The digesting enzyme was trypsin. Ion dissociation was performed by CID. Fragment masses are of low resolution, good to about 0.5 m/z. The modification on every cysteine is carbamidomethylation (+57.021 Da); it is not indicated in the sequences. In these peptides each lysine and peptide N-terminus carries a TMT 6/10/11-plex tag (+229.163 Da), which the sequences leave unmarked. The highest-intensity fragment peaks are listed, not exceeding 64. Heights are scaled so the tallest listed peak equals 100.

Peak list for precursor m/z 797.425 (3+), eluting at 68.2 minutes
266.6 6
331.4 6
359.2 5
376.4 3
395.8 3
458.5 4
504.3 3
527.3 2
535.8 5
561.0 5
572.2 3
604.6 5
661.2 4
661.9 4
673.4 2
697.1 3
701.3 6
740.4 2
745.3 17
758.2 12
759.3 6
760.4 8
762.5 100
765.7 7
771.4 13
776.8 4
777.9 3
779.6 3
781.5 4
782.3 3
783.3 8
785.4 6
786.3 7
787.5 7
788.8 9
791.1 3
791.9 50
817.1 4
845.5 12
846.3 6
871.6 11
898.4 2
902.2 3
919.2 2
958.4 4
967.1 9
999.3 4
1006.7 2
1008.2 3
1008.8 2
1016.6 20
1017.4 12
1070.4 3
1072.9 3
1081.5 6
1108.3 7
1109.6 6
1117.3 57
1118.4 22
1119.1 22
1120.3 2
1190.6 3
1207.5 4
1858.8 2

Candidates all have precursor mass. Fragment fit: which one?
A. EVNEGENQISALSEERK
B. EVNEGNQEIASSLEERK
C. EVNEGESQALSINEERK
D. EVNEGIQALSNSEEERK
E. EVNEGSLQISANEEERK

D fits best. For the b and y ions, the match counts are 16 for A, 17 for B, 17 for C, 27 for D and 18 for E.

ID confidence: 99%
Ions assigned: 266.6 -> y2^2; 359.2 -> b1; 376.4 -> y1; 395.8 -> y4^2; 535.8 -> b8^2; 561.0 -> y7^2; 572.2 -> b3; 604.6 -> y8^2; 673.4 -> a4; 701.3 -> b4; 740.4 -> b5-18; 758.2 -> b5; 759.3 -> b5 iso1; 760.4 -> y11^2; 817.1 -> y12^2; 845.5 -> y13^2; 871.6 -> b6; 967.1 -> y15^2; 1016.6 -> y16^2; 1070.4 -> b8; 1190.6 -> y8-17; 1207.5 -> y8; 1858.8 -> b15